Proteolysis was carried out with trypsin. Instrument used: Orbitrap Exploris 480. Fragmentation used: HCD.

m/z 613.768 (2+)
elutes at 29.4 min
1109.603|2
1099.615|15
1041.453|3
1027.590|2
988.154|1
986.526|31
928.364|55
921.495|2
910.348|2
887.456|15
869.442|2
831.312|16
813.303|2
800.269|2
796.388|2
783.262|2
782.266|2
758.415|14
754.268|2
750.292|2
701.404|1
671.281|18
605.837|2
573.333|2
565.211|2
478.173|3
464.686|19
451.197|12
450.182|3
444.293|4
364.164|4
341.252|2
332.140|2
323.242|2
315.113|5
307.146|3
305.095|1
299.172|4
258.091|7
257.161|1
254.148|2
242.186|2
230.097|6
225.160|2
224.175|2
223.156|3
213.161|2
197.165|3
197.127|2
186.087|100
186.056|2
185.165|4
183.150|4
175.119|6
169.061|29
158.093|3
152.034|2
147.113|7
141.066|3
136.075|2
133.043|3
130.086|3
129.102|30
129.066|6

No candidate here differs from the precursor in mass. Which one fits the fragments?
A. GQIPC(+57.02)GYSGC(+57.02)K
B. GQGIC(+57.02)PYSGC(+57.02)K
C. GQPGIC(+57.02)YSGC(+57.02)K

Best fit: A
b and y ions matched: 11 for A, 6 for B and 6 for C.

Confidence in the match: very high, 99%
Fragment matches: 186.087 (b2) | 928.364 (y8) | 129.102 (y1-H2O) | 169.061 (b2-NH3) | 464.686 (y8^2+) | 671.281 (y6) | 831.312 (y7) | 451.197 (y4) | 147.113 (y1) | 258.091 (int(PC(+57.02))) | 230.097 (int(PC(+57.02)-CO)) | 315.113 (int(PC(+57.02)G)) | 299.172 (b3) | 364.164 (y3) | 478.173 (int(PC(+57.02)GY)) | 158.093 (a2) | 307.146 (y2) | 1041.453 (y9) | 130.086 (y1-NH3) | 133.043 (imm. C(cam)) | 136.075 (imm. Y) | 910.348 (y8-H2O) | 565.211 (int(PC(+57.02)GYS)) | 813.303 (y7-H2O)